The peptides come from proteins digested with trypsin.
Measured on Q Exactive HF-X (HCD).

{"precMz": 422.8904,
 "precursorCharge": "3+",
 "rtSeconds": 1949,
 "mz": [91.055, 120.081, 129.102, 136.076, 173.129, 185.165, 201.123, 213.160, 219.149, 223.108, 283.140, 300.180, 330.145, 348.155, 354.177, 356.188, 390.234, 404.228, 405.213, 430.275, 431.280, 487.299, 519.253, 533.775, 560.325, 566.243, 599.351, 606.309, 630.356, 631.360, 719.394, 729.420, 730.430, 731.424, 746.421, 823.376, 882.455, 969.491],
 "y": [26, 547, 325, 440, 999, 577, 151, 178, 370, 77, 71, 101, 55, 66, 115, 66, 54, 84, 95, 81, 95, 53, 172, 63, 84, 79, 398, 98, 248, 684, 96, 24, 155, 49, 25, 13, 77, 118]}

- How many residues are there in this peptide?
  Number of residues: 11.

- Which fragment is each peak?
  390.234 → y3 +KDK
606.309 → y5 +SE
719.394 → y6 +L
882.455 → y7 +Y
969.491 → y8 +S
533.775 → y9^2 +P
201.123 → b2 +SI
129.102 → y1-H2O
173.129 → a2
330.145 → internal-PSY-H2O
348.155 → internal-PSY
136.076 → immonium Y

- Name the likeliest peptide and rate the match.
  SIPSYLSEKDK, near certain